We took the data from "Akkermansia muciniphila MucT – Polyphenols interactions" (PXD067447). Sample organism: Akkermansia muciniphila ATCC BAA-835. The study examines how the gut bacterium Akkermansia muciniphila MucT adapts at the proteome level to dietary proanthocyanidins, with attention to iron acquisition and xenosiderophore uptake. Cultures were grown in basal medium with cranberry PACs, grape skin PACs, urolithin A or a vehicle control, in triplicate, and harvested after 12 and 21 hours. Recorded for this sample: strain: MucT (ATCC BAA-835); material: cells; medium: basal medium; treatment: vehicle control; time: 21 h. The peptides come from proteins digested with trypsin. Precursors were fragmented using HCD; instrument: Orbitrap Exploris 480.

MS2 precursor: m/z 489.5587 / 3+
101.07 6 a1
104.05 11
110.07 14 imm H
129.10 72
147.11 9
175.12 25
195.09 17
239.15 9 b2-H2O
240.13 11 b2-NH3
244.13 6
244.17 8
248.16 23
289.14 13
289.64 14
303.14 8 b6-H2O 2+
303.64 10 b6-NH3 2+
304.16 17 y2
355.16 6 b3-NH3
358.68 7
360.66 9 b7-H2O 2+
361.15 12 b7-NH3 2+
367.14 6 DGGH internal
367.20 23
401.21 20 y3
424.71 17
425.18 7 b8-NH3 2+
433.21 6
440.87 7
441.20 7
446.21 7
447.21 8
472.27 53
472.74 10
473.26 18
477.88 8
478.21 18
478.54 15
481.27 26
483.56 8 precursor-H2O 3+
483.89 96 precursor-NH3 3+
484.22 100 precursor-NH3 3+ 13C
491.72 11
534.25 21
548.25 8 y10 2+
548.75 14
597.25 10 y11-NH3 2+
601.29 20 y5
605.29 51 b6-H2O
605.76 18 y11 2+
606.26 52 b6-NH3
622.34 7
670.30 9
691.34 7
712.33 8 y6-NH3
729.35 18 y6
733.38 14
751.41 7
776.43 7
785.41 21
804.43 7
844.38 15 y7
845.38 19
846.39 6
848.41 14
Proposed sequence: QKDGGHDQEAPRE
Probability: 99%
Modifications: none
Chemical formula: C58H91N21O24
Calculated monoisotopic mass: 1465.6546 Da
Error: -0.2 ppm
Observed mass: 1465.654 Da
Residues the ladder does not order: Q1-K2, G4-H6, E9-A10, R12-E13